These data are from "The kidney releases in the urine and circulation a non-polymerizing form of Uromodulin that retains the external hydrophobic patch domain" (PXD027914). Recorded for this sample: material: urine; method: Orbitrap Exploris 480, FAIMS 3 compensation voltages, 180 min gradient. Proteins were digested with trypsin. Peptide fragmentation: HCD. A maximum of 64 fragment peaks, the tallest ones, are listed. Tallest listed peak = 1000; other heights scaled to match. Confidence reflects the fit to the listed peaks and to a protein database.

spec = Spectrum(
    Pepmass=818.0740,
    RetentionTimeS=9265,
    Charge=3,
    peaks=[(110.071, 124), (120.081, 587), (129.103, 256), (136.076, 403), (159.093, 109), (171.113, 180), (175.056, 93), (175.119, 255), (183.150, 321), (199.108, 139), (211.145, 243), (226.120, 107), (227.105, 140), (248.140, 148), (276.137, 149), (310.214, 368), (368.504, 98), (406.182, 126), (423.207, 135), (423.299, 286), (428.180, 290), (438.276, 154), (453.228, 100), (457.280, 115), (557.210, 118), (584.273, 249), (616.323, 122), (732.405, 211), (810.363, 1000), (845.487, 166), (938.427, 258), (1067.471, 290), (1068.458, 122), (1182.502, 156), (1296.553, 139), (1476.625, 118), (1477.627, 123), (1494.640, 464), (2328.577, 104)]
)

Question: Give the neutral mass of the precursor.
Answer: 2451.200 Da, the result of (m/z minus 1.00728) times 3.

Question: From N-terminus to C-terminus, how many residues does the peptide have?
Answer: A total of 20 residues.

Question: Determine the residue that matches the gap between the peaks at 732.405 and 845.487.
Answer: Difference 113.082, in line with leucine or isoleucine (L/I) (residue mass 113.084).

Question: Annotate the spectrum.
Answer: {"810.363": "y6", "120.081": "immonium F", "1494.640": "y12", "310.214": "internal-PIV", "183.150": "internal-PI-CO", "428.180": "internal-PTND", "1067.471": "y8", "423.299": "internal-PIVI", "938.427": "y7", "175.119": "y1", "584.273": "y4", "211.145": "internal-PI", "732.405": "b6", "171.113": "internal-PT-CO", "845.487": "b7", "1182.502": "y9", "276.137": "b2", "248.140": "a2", "227.105": "internal-PE", "199.108": "internal-PT", "1296.553": "y10", "423.207": "b3", "406.182": "b3-NH3", "1477.627": "y12-NH3", "616.323": "b5-NH3", "1476.625": "y12-H2O", "457.280": "internal-FPIV", "226.120": "internal-QP", "453.228": "y3"}

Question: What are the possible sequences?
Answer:
1) QFFPIVIIPTNDEQPEMFMR - confident

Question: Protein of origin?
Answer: FRAS1-related extracellular matrix protein 2 (FREM2, Q5SZK8), residues 1177 to 1196.

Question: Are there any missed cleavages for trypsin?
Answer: The peptide contains none.

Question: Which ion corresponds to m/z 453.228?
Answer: The signal at m/z 453.228 is annotated y3: the last 3 residues (FMR), charge 1+.

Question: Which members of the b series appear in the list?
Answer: b2, b3, b6 and b7.